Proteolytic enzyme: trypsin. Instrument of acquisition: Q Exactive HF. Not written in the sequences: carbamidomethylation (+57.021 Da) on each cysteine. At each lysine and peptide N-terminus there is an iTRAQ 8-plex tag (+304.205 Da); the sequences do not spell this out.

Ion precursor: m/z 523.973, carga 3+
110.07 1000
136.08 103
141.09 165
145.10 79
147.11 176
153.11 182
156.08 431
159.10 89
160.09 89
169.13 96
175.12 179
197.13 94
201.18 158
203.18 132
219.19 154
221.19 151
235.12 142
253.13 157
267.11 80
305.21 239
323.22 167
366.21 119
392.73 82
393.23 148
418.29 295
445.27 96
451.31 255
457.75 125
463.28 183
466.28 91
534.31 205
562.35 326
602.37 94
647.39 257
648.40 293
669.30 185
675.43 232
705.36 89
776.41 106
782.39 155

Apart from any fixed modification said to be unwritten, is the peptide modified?
None to report.

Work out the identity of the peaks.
{"y_1+": 175.12, "y_6+": 669.30, "y_7+": 782.39, "b_2+": 463.28, "b_3+": 562.35, "b_4+": 675.43, "b_2-H2O+": 445.27, "immonium H": 110.07}

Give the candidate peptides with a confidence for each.
GTVIIIANHGDR (prob. 99%)